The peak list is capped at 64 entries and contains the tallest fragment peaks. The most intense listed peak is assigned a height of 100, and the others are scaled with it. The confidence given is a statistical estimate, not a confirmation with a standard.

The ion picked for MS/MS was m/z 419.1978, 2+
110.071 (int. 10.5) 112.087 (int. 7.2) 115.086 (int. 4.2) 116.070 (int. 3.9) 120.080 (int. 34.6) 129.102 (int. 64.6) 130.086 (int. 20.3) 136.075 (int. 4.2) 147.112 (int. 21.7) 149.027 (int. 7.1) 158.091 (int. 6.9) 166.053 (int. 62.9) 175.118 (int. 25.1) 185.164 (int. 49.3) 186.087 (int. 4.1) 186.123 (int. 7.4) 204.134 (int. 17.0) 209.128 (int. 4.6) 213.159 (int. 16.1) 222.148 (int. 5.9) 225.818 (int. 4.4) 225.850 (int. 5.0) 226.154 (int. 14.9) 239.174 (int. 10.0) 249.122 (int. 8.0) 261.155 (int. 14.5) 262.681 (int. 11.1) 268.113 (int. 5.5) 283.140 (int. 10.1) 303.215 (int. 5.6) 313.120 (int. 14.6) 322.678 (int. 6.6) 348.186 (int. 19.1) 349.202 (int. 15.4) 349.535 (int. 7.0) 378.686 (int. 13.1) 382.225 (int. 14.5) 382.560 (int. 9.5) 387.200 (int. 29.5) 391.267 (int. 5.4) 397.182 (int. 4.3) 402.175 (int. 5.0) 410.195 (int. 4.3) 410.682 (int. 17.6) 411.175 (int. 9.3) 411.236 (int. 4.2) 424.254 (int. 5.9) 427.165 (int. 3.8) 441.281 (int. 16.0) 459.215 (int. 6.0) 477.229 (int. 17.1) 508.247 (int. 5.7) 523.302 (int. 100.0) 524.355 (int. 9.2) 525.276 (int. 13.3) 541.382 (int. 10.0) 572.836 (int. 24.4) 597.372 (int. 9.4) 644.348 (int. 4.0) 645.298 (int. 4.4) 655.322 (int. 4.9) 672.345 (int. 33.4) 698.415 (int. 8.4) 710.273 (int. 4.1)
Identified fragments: {"y1 +M(ox)": 166.053, "y2 +F": 313.120, "y3 +N": 427.165, "b2 +KP": 226.154, "b4 +GQ": 411.236, "b5 +N": 525.276, "b6 +F": 672.345, "y2-CH4SO": 249.122, "y6-CH4SO": 645.298, "b2-NH3": 209.128, "b5-NH3": 508.247, "b6-NH3": 655.322, "a6": 644.348, "prec-CH4SO++": 387.200, "prec-H2O++": 410.195, "prec-NH3++": 410.682, "PGQ internal": 283.140, "PGQN internal": 397.182, "imm(F)": 120.080}
Peptide matches:
#1 KPGQNFM(ox) | fairly confident
PTMs: oxidation on M7 | Formula: C36H56N10O11S | Mass error: -4.8 ppm | Cleavages seen: 4 of 6 | Protein: AT-rich interactive domain-containing protein 2 (ARID2, Q68CP9) | Residues: 1627-1633 | Species: Homo sapiens | Precursor neutral mass: 836.381 Da | Specificity: one end was not made by the enzyme | Order not fixed by the main ion series: K1-P2, G3-Q4

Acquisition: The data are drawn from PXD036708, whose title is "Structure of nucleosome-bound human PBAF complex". The sample under study is from Homo sapiens. Sample details: strain: Expi293F; material: purified recombinant PBAF complex bound to acetylated nucleosome; treatment: DSS cross-linking with ADP-BeF3. Digest: trypsin. The measurements used Q Exactive as the mass spectrometer and HCD for fragmentation.